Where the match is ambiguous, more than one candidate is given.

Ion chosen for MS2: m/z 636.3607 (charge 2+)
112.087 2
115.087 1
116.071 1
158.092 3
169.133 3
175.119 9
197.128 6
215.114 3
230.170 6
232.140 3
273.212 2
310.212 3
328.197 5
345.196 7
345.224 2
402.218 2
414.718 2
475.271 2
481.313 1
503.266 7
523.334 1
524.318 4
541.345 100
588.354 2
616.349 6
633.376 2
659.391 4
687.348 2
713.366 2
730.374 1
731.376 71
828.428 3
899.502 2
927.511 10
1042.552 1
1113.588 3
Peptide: [+229.1629]-DGTLDPVIGR - near certain
Modified residues: a TMT 6/10/11-plex tag on the N-terminus | Molecular formula: C52[13C]4H95N14[15N]O18 | Calculated monoisotopic mass: 1270.7084 Da | Error: -1.2 ppm | Intensity explained: 88% | Bonds covered: 9 of 9 | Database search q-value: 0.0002 | Protein match: ATP-dependent Clp protease ATP-binding subunit ClpC (clpC, Q99W78)
Ion assignments:
112.087 2 imm(R-NH3)
115.087 1 unassigned
116.071 1 unassigned
158.092 3 y1-NH3
169.133 3 internal-PV-CO
175.119 9 y1
197.128 6 internal-PV
215.114 3 y2-NH3
230.170 6 cleaved tag
232.140 3 y2
273.212 2 unassigned
310.212 3 internal-PVI
328.197 5 y3-NH3
345.196 7 b1
345.224 2 y3
402.218 2 b2
414.718 2 unassigned
475.271 2 a3
481.313 1 unassigned
503.266 7 b3
523.334 1 unassigned
524.318 4 y5-NH3
541.345 100 y5
588.354 2 a4
616.349 6 b4
633.376 2 unassigned
659.391 4 unassigned
687.348 2 unassigned
713.366 2 b5-H2O
730.374 1 unassigned
731.376 71 b5
828.428 3 b6
899.502 2 unassigned
927.511 10 unassigned
1042.552 1 unassigned
1113.588 3 unassigned

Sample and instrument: The analysed material came from Staphylococcus aureus. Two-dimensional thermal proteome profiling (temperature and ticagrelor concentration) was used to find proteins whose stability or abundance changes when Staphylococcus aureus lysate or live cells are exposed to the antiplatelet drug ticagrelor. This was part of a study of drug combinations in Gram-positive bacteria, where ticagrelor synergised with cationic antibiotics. Experimental condition: tmt mix: ticagrelor doses and temperatures (2D thermal proteome profiling). Protease for the digest: trypsin. MS instrument: Q Exactive.